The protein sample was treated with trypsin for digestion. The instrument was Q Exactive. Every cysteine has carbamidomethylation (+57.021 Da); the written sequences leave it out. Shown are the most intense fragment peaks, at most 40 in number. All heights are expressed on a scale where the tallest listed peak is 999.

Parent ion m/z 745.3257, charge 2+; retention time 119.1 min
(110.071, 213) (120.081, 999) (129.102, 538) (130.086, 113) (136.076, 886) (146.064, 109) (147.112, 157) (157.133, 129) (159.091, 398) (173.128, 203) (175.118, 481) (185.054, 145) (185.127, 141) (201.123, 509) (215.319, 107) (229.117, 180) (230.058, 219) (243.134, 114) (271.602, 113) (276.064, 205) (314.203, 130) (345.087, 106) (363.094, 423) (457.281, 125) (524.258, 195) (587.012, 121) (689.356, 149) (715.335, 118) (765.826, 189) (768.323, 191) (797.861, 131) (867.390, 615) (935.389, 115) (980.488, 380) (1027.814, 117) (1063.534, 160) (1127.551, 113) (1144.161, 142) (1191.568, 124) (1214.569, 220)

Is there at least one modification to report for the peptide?
No reportable modification.

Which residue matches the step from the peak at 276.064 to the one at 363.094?
Spacing 87.030 -> serine (S), residue mass 87.032.

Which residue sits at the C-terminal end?
Arginine [R].

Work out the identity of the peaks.
* 175.118 = y1+ +R
* 524.258 = y3+ +WY
* 768.323 = y5+ +ED
* 867.390 = y6+ +V
* 980.488 = y7+ +L
* 1127.551 = y8+ +F
* 1214.569 = y9+ +S
* 276.064 = b2+ +CD
* 363.094 = b3+ +S
* 345.087 = b3-H2O+
* 201.123 = internal VE-CO
* 229.117 = internal VE
* 120.081 = immonium F
* 136.076 = immonium Y
* 159.091 = immonium W

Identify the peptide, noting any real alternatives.
CDSFLVEDWYR (firm, 99%)

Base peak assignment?
Identity of m/z 120.081: immonium F - the immonium ion of phenylalanine.

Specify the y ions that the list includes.
y1, y3, y5, y6, y7, y8 and y9.

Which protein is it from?
VWFD domain-containing protein (MEDL_7682, A0A8S3Q6P2), residues 38 to 48.